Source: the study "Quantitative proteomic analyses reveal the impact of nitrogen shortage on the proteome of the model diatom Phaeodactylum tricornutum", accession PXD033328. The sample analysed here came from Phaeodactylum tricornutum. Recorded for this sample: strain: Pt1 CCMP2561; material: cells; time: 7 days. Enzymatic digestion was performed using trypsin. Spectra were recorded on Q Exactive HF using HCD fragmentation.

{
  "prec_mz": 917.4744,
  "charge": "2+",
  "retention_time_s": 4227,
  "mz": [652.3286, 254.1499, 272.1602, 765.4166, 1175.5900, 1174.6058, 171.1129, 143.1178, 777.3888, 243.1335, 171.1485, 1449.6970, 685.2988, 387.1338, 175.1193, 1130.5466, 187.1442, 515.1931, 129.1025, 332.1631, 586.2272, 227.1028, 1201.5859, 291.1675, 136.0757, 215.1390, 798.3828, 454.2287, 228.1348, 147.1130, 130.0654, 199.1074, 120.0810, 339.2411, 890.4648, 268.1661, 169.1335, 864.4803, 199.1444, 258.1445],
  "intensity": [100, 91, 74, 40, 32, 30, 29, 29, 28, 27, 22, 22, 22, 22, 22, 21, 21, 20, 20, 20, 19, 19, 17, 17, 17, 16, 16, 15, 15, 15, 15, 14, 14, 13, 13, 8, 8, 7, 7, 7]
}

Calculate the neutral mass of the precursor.
1832.934 Da. Working: subtract the proton mass 1.00728 from the m/z, then multiply by 2.

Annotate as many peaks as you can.
- y1-H2O, 129.1025
- imm. Y, 136.0757
- a2, 143.1178
- y1, 147.1130
- b2, 171.1129
- LT-CO internal, 187.1442
- PT internal, 199.1074
- LT internal, 215.1390
- PE internal, 227.1028
- b3-H2O, 254.1499
- b3, 272.1602
- y3, 291.1675
- PEC[Carbamidomethyl] internal, 387.1338
- y4, 454.2287
- PEC[Carbamidomethyl]Q internal, 515.1931
- PEC[Carbamidomethyl]QA internal, 586.2272
- y6, 652.3286
- PEC[Carbamidomethyl]QAV internal, 685.2988
- y7, 765.4166
- y8, 864.4803
- y13, 1449.6970

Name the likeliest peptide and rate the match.
GLTIPEC[Carbamidomethyl]QAVLPTYSGK 99%

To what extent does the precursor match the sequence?
Against the calculated m/z of 917.4744, the error is 0.0 ppm.

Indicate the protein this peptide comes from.
Citrate synthase (PHATRDRAFT_30145, B7G9P5), residues 99 to 115.

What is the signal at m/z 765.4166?
m/z: 765.4166 | Ion: y7 | Description: the last 7 residues (LPTYSGK), charge 1+